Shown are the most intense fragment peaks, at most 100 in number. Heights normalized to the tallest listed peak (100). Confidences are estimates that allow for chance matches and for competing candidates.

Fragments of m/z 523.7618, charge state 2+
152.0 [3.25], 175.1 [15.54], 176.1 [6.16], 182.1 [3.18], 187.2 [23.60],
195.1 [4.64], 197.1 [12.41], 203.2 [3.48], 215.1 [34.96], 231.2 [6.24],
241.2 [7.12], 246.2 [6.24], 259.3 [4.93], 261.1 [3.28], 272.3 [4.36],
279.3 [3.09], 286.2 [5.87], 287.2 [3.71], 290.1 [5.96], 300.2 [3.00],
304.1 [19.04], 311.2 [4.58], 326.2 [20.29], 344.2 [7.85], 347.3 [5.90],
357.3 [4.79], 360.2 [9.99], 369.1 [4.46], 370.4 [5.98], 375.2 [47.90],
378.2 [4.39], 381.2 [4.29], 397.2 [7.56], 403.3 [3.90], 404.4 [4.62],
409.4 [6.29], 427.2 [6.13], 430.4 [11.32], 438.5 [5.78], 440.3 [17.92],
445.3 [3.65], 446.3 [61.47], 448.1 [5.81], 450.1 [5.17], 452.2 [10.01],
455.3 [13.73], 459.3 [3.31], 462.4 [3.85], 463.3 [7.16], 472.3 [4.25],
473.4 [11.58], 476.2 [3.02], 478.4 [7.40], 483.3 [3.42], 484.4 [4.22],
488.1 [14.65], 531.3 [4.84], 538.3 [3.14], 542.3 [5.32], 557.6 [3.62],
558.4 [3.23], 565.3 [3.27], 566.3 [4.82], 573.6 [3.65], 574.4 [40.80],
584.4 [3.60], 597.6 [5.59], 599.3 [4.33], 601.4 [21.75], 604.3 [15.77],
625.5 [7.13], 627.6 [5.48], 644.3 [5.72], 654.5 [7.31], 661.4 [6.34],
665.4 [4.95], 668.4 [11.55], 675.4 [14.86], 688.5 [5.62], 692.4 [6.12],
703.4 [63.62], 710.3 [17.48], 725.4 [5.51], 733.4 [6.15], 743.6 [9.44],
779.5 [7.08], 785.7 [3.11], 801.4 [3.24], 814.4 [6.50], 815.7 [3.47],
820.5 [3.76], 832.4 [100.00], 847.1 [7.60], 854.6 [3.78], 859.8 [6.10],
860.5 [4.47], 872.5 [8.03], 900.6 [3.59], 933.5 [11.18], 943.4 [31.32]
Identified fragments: 175.1 -> y1 +R, 304.1 -> y2 +E, 375.2 -> y3 +A, 446.3 -> y4 +A, 574.4 -> y5 +Q, 703.4 -> y6 +E, 832.4 -> y7 +E, 933.5 -> y8 +T, 215.1 -> b2 +LT, 344.2 -> b3 +E, 473.4 -> b4 +E, 601.4 -> b5 +Q, 743.6 -> b7 +AA, 872.5 -> b8 +E, 357.3 -> y3-H2O, 814.4 -> y7-H2O, 197.1 -> b2-H2O, 326.2 -> b3-H2O, 455.3 -> b4-H2O, 584.4 -> b5-NH3, 725.4 -> b7-H2O, 187.2 -> a2
Proposed peptides:
  LTEEQAAER, probability 99%
Modifications: none; Formula: C42H71N13O18; Cleavages seen: 8 of 8; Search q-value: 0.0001; Observed mass: 1045.509 Da

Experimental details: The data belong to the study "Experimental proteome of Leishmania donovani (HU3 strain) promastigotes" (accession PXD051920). The sample comes from Leishmania donovani. Recorded for this sample: strain: HU3; material: promastigote cells; time: mid-logarithmic growth phase; medium: RPMI with 10% fetal bovine serum and hemin. Proteolytic enzyme: trypsin. Acquisition instrument: LTQ Orbitrap Velos. MS2 resolution: low (0.5 m/z tolerance).